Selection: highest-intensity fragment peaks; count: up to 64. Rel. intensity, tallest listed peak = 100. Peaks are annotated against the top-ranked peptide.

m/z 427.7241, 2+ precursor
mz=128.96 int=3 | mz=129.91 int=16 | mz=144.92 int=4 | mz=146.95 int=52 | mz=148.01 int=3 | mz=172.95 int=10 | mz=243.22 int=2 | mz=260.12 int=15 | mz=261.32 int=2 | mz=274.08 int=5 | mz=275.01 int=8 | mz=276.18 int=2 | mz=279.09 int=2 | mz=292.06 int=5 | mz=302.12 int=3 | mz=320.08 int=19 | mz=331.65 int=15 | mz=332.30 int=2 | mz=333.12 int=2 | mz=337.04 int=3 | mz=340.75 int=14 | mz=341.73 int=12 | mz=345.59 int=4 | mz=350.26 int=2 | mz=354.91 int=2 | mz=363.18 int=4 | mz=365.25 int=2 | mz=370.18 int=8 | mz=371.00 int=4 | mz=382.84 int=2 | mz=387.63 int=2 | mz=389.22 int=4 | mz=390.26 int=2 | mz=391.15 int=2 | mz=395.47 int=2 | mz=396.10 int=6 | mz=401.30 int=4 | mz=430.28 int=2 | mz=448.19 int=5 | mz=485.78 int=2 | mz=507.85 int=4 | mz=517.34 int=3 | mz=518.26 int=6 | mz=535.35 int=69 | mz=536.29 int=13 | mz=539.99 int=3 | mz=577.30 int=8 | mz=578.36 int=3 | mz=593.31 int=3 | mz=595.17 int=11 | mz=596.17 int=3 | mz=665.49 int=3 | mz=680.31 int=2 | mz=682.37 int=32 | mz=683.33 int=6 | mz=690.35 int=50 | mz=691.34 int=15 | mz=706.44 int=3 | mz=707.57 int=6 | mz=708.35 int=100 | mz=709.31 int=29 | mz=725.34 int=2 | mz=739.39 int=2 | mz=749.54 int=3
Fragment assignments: y1 +Q = 146.95; y2 +L = 260.12; y4 +KF = 535.35; y5 +F = 682.37; y6++ +G = 370.18; b2 +DG = 172.95; b3 +F = 320.08; b4 +K = 448.19; b5 +F = 595.17; b6 +L = 708.35; y3-H2O = 389.22; y4-NH3 = 518.26; b3-H2O = 302.12; b5-H2O = 577.30; b6-H2O = 690.35; a3 = 292.06; y4 13C = 536.29; b5 13C = 596.17; y5 13C = 683.33; b6 13C = 709.31
Candidates, best first:
* DGFKFLQ, 99%
Mods: none | Theoretical neutral mass: 853.4334 Da | Precursor mass error: +0.3 ppm | Explained intensity: 71% | Bond coverage: 6 of 6 | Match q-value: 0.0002 | Source protein: Spermidine synthase (SPBC12C2.07c, Q09741) | Residues the ladder does not order: none

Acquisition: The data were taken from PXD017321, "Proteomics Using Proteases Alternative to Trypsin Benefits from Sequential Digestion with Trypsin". The analysed material came from Schizosaccharomyces pombe OY26. Sample details: strain: oy26; material: whole cell lysate; extract: in-gel digest with AspN. Peptides were produced with Asp-N as the protease. The instrument in this experiment was LTQ Orbitrap Elite; ions were fragmented by CID. Fragments were measured at unit resolution, so match them within 0.5 m/z.